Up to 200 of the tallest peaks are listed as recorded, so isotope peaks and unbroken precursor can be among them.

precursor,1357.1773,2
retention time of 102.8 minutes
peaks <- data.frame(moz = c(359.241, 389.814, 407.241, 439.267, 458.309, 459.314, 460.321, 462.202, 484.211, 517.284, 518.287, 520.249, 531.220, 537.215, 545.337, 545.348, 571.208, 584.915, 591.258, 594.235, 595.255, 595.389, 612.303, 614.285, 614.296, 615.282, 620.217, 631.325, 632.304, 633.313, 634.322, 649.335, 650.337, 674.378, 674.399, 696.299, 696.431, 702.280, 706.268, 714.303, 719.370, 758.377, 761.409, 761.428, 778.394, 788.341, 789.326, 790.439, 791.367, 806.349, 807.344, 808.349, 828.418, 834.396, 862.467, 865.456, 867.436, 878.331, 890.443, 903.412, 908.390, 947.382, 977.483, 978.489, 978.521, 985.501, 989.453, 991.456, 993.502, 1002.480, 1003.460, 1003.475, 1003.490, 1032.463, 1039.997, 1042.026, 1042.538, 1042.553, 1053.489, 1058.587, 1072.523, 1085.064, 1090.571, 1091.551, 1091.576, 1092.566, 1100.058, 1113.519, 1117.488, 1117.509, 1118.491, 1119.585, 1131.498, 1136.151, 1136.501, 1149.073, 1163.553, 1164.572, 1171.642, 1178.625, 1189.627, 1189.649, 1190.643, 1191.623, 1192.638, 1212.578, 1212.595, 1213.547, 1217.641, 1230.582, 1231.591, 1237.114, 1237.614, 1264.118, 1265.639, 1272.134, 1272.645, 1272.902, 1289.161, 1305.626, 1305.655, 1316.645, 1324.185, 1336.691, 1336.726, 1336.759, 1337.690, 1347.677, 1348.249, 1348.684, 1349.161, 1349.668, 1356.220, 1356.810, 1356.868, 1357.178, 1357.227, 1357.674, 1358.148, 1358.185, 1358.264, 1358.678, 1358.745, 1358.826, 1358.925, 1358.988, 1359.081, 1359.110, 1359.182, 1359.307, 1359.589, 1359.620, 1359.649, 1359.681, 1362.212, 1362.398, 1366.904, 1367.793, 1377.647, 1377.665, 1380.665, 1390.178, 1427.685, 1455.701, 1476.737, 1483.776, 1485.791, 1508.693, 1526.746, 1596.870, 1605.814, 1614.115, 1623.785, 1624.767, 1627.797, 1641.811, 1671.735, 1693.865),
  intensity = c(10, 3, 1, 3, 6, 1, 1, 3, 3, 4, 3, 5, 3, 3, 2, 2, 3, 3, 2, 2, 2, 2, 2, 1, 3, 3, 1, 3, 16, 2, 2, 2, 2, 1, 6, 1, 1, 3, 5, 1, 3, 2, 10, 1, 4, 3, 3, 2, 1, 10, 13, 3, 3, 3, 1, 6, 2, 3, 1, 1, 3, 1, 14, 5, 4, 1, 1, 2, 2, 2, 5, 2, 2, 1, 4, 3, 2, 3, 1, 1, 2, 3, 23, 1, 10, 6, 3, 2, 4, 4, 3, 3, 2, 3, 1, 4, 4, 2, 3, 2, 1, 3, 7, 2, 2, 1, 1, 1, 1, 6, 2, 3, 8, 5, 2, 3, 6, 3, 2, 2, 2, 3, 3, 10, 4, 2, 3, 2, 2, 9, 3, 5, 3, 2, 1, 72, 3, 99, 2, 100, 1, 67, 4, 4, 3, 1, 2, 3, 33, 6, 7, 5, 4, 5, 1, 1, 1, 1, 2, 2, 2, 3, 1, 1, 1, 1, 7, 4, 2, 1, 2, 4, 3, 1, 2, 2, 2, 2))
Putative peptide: AVAFQDC(pam)PVDLFFVLDTSESVALR
Match probability: 0.99
Calculated mass: 2712.3469 Da | Intensity explained: 58% | Cleavages seen: 18 of 23 | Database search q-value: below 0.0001 | Organism: Homo sapiens | Order not shown by the fragments: A1-V2, A3-Q5, A22-R24
Fragment annotation:
| m/z | ion |
|---|---|
| 1358.185 | parent^2 iso2 |
| 1357.674 | parent^2 iso1 |
| 1357.178 | parent^2 |
| 1358.678 | parent^2 iso3 |
| 1090.571 | y10 |
| 632.304 | b6 |
| 977.483 | y9 |
| 806.349 | b7 |
| 761.409 | y7 |
| 1091.576 | y10 iso1 |
| 359.241 | y3 |
| 1348.684 | parent-17^2 |
| 458.309 | y4 |
| 1230.582 | b11 |
| 1272.645 | y22^2 iso1 |
| 978.489 | y9 iso1 |
| 1117.488 | b10 |
| 1359.649 | b12-18 |
| 517.284 | b5 |
| 1336.726 | y12 |
| 1118.491 | b10 iso1 |
| 789.326 | b7-17 |
| 1189.649 | y11 |
| 614.296 | b6-18 |
| 462.202 | internal AFQD |
| 788.341 | b7-18 |
| 1272.134 | y22^2 |
| 1623.785 | b14 |
| 615.282 | b6-17 |
| 1171.642 | y11-18 |
| 1231.591 | b11 iso1 |
| 545.337 | y5 |
| 633.313 | b6 iso1 |
| 1002.480 | b9 |
| 1003.490 | b9 iso1 |
| 1003.475 | b9 iso1 |
| 1377.647 | b12 |
| 1693.865 | y15-18 |
| 459.314 | y4 iso1 |
| 1483.776 | y13 |
| 1596.870 | y14 |
| 1212.578 | b11-18 |
| 862.467 | y8 |
| 1213.547 | b11-17 |
| 903.412 | b8 |
| 674.378 | y6 |

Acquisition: Organism: Homo sapiens. Sample details: material: cerebral cortex; clinical group: chronic traumatic encephalopathy; extract: sarkosyl-insoluble fraction. The protease here was trypsin. Instrument used: timsTOF Pro.